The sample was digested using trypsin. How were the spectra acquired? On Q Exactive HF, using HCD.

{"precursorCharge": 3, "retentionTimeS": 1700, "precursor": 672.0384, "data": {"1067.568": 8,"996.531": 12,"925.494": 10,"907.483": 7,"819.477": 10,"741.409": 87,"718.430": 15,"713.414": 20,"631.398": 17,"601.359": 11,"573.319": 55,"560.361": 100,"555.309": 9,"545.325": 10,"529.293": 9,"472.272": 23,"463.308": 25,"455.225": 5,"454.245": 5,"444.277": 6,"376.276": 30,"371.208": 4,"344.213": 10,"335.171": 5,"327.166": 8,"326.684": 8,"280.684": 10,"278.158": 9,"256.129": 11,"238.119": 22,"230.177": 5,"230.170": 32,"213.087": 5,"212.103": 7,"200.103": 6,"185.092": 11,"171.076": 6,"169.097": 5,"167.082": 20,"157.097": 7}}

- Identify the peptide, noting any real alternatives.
    [+229.1629]-NQTPAPSAAQTSAPSK[+229.1629], high, 99%

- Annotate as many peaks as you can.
  376.276: y1, 463.308: y2, 560.361: y3, 280.684: y3^2, 631.398: y4, 718.430: y5, 819.477: y6, 344.213: b1, 472.272: b2, 573.319: b3, 741.409: b5, 925.494: b7, 996.531: b8, 1067.568: b9, 555.309: b3-18, 907.483: b7-18, 444.277: a2, 545.325: a3, 713.414: a5, 157.097: internal PS-28, 167.082: internal PS-18, 169.097: internal PA, 185.092: internal PS, 200.103: internal AQ, 238.119: internal APS-18, 256.129: internal APS, 327.166: internal QTP, 455.225: internal PSAAQ, 230.170: intact tag